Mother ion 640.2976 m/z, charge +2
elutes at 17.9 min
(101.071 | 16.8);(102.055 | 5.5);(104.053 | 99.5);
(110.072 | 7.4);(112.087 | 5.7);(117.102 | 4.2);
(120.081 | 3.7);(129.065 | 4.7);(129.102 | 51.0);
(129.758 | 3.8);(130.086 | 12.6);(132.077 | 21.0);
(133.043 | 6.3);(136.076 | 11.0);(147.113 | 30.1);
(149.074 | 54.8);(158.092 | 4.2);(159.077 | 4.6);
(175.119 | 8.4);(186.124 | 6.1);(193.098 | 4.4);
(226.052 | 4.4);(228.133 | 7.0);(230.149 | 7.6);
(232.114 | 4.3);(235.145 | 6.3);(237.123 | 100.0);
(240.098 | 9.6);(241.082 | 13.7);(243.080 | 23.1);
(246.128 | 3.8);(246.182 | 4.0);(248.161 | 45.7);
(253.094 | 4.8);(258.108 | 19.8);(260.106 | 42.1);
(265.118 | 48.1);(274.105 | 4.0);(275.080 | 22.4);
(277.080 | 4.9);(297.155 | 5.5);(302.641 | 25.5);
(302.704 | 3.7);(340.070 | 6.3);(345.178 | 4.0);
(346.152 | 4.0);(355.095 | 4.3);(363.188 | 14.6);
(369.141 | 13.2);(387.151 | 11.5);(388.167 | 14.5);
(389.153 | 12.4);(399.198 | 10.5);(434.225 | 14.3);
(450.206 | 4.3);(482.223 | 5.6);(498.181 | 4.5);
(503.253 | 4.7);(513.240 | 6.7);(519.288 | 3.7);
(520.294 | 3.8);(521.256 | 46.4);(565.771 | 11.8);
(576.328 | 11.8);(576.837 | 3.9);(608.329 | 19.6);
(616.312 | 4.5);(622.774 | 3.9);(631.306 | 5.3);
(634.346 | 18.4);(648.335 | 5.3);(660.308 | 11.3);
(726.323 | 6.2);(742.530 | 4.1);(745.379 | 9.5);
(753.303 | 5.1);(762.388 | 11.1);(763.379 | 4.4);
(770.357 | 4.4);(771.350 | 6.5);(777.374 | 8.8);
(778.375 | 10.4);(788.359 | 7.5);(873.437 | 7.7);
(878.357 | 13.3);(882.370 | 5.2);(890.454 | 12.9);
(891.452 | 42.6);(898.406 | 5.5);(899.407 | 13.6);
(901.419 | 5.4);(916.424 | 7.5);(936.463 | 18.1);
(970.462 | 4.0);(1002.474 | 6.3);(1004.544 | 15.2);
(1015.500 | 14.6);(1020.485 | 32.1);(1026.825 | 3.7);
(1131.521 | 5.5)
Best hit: MQEEQLSADTK
Assignment confidence: confident
Chemical formula: C51H86N14O22S | Protein's organism: Echinococcus multilocularis | Order not fixed by the main ion series: M1-Q2, E4-Q5
Fragment ions: 101.07 [imm Q] | 102.06 [imm E] | 104.05 [imm M] | 129.10 [y1-H2O] | 130.09 [y1-NH3] | 147.11 [y1] | 230.15 [y2-H2O] | 232.11 [a2] | 243.08 [b2-NH3] | 248.16 [y2] | 260.11 [b2] | 274.11 [internal-SAD] | 345.18 [y3-H2O] | 363.19 [y3] | 369.14 [internal-QEE-H2O] | 387.15 [internal-QEE] | 389.15 [b3] | 434.23 [y4] | 521.26 [y5] | 565.77 [y10-H2O++] | 634.35 [y6] | 745.38 [y7-NH3] | 873.44 [y8-H2O] | 891.45 [y8] | 1002.47 [y9-H2O] | 1020.49 [y9] | 1131.52 [y10-NH3]

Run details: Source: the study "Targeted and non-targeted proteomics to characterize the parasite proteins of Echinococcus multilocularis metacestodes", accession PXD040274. The biological source of the sample is Echinococcus multilocularis. Experimental condition: material: metacestode vesicle tissue; method: nanoLC C18, Q Exactive, data-dependent label-free. Digestion protease: trypsin. Peptides were fragmented with HCD.